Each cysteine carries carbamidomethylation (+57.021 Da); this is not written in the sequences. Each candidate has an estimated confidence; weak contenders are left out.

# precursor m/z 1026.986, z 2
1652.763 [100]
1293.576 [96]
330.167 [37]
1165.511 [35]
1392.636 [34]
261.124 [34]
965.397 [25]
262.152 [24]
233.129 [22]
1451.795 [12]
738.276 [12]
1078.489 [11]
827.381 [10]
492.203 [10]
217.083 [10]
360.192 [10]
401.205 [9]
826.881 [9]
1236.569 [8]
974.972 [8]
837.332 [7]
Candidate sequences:
1. TDLAPYVGASLQVMDDDSR (confidence 0.99)
Mods: none
Elemental formula: C86H137N23O33S
Calculated mass: 2051.9470 Da
Matched intensity: 96%
Assigned peaks: 1652.76 -> y15; 1293.58 -> y12; 330.17 -> b3; 1165.51 -> y10; 1392.64 -> y13; 261.12 -> int. PY; 965.40 -> y8; 262.15 -> y2; 233.13 -> int. PY-CO; 738.28 -> y6; 1078.49 -> y9; 827.38 -> y15^2 iso1; 492.20 -> y4; 217.08 -> b2; 360.19 -> int. PYV; 401.21 -> b4; 826.88 -> y15^2; 1236.57 -> y11; 837.33 -> y7

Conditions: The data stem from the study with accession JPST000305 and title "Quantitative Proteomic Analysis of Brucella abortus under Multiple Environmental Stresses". The sample was obtained from Brucella abortus. Proteins were subjected to digestion with trypsin. MS used: Q Exactive.